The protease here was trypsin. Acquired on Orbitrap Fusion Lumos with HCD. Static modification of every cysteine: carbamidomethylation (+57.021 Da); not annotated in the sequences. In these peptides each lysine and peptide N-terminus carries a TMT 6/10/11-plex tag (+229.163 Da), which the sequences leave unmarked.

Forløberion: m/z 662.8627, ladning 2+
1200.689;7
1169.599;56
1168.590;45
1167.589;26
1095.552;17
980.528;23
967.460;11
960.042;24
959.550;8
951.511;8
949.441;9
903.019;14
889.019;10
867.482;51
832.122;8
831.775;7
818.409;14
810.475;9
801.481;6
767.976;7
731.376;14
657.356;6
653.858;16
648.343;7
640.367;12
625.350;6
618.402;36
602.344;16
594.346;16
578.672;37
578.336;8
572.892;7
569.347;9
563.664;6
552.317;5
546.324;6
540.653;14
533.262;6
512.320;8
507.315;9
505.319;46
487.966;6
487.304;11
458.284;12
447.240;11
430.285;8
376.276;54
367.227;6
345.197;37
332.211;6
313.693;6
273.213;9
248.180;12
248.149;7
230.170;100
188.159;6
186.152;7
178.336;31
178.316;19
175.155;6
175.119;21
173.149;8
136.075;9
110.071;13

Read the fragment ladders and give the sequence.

For precursor m/z 662.8627 and charge 2+: neutral mass 1323.711 Da.

y ions read from the C-terminal end; the starting point is water plus a proton (19.018):
y1 376.276: +357.258 = K(+229.16)
y2 507.315: +131.039 = M
y3 594.346: +87.031 = S
y ion 980.528: +386.182 = an unread stretch
Gap from the last y ion to MH+: 344.19 = D with the terminal +229.16

b series, N-terminal end first, starting from the mass of a proton (1.007):
b1 345.197: +344.190 = D with the terminal +229.16
b2 458.284: +113.087 = L/I
b ion 731.376: +273.092 = a gap that may be S + W (this step gives no order)
b ion 818.409: +87.033 = S
b ion 949.441: +131.032 = M
(MH+ - H2O) less the final b ion: 357.27 = K(+229.16)

The steps fix DL<gap 273.092>SMK, where a mass stands for residues that they leave open. Each L may be isoleucine.

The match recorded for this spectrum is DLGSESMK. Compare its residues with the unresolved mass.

GSE weighs 273.096, for the gap of 273.092.
Peptide mass: 1323.711 Da (calculated).

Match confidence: 99%
Annotation:
ion	m/z
whole tag	230.170
y(1)	376.276
b(1)	345.197
y(7)	980.528
y(3)	594.346
prec-H2O++	653.858
b(5)	731.376
b(6)	818.409
b(2)	458.284
a(3)	487.304
b(7)	949.441
y(2)	507.315
a(2)	430.285